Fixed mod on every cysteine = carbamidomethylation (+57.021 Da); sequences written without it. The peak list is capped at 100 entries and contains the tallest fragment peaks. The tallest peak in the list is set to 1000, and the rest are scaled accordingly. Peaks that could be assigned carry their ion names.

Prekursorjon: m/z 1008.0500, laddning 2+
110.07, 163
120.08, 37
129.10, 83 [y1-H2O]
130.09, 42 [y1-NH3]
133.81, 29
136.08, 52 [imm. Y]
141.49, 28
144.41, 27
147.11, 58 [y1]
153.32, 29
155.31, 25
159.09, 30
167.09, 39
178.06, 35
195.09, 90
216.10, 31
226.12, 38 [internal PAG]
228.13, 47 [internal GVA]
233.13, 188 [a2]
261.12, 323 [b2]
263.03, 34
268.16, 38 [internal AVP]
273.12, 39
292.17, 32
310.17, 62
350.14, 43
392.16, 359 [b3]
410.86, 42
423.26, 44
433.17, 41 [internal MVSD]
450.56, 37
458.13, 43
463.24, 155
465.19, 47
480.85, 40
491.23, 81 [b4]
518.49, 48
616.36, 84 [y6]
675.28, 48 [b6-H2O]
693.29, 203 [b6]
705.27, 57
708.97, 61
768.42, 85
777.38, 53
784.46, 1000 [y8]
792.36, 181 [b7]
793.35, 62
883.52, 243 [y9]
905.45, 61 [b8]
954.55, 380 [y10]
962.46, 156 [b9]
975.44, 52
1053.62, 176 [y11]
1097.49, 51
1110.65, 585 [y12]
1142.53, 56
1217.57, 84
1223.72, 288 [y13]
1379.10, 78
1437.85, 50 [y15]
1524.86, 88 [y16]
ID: PYMVSDVLGVAVPAGPLTTK
Conf.: 0.99
Mods: none | Chemical formula: C92H151N21O27S | Theoretical neutral mass: 2014.0809 Da | Precursor mass error: +2.3 ppm | Matched intensity: 72% | From protein: Snurportin-1 (SNUPN, O95149) | Species: Homo sapiens | Measured neutral mass: 2014.085 Da | Residues whose order the peaks leave open: P1-Y2, P13-A14, G15-T19

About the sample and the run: The sample derives from Homo sapiens. Protein digestion was performed with trypsin. The fragmentation method was HCD.